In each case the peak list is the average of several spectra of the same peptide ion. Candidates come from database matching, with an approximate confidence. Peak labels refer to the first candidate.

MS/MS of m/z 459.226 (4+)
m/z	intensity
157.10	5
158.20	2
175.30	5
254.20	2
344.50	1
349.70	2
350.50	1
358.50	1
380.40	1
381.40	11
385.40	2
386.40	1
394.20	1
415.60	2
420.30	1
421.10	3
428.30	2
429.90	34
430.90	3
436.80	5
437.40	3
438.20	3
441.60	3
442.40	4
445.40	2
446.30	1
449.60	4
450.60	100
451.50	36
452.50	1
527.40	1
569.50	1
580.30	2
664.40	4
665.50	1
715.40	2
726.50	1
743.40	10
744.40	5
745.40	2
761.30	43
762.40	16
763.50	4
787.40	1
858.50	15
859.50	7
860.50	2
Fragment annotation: 761.30 is y7, 762.40 is y7 13C, 381.40 is y7(2+), 743.40 is y7-18 or y15-18(2+), 175.30 is y1, 664.40 is y6, 442.40 is b9-18(2+), 665.50 is y6 13C
Interpretation: TDNASEVAITAPGTGHHR
Match probability: 0.90
Formula: C75H120N26O28; Calculated mass: 1832.8765 Da; Explained intensity: 26%; Bond coverage: 3 of 17

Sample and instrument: This sample is of Rattus norvegicus origin. Frag. method: CID. Low-resolution MS/MS; allow 0.5 m/z on fragment masses.